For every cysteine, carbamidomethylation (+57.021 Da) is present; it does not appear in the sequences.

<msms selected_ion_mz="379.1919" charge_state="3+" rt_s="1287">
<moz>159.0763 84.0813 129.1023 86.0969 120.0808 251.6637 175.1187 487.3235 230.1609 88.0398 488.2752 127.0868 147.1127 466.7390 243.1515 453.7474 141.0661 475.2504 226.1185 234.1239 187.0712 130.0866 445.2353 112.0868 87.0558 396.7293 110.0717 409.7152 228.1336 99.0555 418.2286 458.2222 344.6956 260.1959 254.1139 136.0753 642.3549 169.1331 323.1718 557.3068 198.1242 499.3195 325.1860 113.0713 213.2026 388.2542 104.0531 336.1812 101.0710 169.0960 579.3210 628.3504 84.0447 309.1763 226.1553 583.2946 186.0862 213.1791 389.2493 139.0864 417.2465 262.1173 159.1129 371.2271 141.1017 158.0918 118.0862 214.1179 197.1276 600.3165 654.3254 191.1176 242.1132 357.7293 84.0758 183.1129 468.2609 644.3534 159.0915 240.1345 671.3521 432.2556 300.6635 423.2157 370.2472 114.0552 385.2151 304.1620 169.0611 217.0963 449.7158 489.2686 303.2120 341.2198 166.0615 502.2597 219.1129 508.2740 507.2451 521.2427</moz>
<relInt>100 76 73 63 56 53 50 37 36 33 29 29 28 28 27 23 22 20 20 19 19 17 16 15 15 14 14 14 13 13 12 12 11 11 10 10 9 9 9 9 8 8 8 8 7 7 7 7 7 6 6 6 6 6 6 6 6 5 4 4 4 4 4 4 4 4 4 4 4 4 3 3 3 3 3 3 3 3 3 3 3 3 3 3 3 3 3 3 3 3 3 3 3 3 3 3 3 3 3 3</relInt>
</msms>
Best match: DANFADK(carb)RR 90%
PTMs: carbamylation on K7
Formula: C46H74N18O16
Monoisotopic mass: 1134.5530 Da
Share of listed intensity explained: 36%
Bond coverage: 6 of 8
Protein match: Vinculin (DPMN_012852, A0A9D4N7T8)
Residues: 496-504
Organism: Dreissena polymorpha
Order taken from the database: D1-A2, K7-R8
Explained peaks: 159.0763 -> a(2) | 120.0808 -> imm F | 251.6637 -> y(3)(2+) | 175.1187 -> y(1) | 88.0398 -> a(1) | 466.7390 -> y(7)-NH3(2+) | 243.1515 -> y(3)-NH3(2+) | 475.2504 -> y(7)(2+) | 187.0712 -> b(2) | 112.0868 -> imm R-NH3 | 87.0558 -> imm N | 409.7152 -> y(6)-NH3(2+) | 418.2286 -> y(6)(2+) | 344.6956 -> y(5)(2+) | 336.1812 -> y(5)-NH3(2+) | 309.1763 -> y(4)(2+) | 158.0918 -> y(1)-NH3 | 600.3165 -> y(4)-NH3 | 671.3521 -> y(5)-NH3 | 300.6635 -> y(4)-NH3(2+) | 169.0611 -> b(2)-H2O | 502.2597 -> y(8)-NH3(2+)

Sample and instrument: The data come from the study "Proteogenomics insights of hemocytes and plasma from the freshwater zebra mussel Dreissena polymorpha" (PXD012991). Sample source (organism): Dreissena polymorpha. Proteins were subjected to digestion with trypsin. Data were collected on Q Exactive.